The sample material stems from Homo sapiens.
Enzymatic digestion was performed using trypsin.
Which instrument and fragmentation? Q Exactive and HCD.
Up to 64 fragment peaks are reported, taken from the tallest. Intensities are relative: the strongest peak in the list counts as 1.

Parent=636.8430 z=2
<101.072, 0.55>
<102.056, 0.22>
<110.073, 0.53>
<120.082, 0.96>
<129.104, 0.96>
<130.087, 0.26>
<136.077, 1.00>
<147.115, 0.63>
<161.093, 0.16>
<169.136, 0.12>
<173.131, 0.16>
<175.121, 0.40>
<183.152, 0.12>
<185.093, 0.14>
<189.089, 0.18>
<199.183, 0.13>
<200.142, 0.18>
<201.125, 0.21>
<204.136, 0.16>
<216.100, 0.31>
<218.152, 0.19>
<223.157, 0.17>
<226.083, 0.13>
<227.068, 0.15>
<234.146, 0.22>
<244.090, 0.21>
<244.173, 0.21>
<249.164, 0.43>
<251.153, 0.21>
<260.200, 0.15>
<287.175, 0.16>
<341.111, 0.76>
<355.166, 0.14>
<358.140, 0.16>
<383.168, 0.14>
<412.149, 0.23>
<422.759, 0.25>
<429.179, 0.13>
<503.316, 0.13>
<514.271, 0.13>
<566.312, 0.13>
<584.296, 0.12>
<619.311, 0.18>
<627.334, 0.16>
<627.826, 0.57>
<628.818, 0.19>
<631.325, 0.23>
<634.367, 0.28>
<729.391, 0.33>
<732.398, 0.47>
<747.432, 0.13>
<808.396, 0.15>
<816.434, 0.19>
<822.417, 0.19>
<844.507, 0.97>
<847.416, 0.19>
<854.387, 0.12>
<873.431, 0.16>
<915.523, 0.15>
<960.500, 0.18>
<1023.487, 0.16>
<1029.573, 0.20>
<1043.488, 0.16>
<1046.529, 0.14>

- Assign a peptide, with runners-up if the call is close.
  QDNAPLMTALAK 0.99

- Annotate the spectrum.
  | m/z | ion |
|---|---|
| 147.115 | y1 |
| 218.152 | y2 |
| 503.316 | y5 |
| 634.367 | y6 |
| 747.432 | y7 |
| 844.507 | y8 |
| 422.759 | y8++ |
| 915.523 | y9 |
| 1029.573 | y10 |
| 244.090 | b2 |
| 358.140 | b3 |
| 429.179 | b4 |
| 129.104 | y1-H2O |
| 130.087 | y1-NH3 |
| 200.142 | y2-H2O |
| 201.125 | y2-NH3 |
| 226.083 | b2-H2O |
| 227.068 | b2-NH3 |
| 341.111 | b3-NH3 |
| 412.149 | b4-NH3 |
| 854.387 | b8-NH3 |
| 101.072 | a1 |
| 216.100 | a2 |
| 627.826 | p-H2O++ |
| 514.271 | internal PLMTA |

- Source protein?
  Signal recognition particle receptor subunit alpha (SRPRA, P08240), residues 526 to 537.

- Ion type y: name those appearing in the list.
  y1, y2, y5, y6, y7, y8, y9 and y10.

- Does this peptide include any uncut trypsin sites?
  No missed sites.